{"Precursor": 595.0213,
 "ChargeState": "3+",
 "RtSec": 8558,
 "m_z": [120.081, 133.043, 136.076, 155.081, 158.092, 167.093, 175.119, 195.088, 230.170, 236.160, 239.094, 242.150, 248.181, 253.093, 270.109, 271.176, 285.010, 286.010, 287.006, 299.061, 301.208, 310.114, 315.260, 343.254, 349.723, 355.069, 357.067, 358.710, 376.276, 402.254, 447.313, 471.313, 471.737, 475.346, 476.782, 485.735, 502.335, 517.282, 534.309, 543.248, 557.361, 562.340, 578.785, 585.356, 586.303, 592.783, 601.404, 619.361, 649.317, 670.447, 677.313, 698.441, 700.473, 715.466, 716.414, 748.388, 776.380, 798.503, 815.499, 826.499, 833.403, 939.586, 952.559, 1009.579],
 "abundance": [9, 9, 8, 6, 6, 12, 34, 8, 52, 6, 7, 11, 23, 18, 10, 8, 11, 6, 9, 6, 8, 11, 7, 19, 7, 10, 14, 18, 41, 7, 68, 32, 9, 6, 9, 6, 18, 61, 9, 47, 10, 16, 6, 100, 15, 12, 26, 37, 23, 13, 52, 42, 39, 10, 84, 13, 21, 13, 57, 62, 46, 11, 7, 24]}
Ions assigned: 230.170: cleaved tag; 270.109: int. PGN[Deamidated]; 315.260: a1; 343.254: b1; 358.710: y5++; 376.276: y1; 447.313: y2; 471.313: b2; 557.361: a3; 562.340: y3; 585.356: b3; 619.361: y4; 670.447: a4; 698.441: b4; 716.414: y5; 798.503: a5; 826.499: b5; 939.586: b6
Proposed sequence: [TMT6plex]-LQNLQLQPGN[Deamidated]AK[TMT6plex], 99%
Chemical formula: C73[13C]8H137N19[15N]2O23
Calculated mass: 1782.0405 Da
Share of listed intensity explained: 45%
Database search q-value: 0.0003

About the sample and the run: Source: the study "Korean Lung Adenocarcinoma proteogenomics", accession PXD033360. Origin (species): Homo sapiens. Sample details: material: lung tissue; clinical group: never-smoker lung adenocarcinoma without EGFR or ALK alteration; extract: tryptic peptides, high-pH reversed-phase fraction, global proteome; fraction: 11. Protein cleavage by trypsin. Note that the data were acquired on Q Exactive with HCD fragmentation.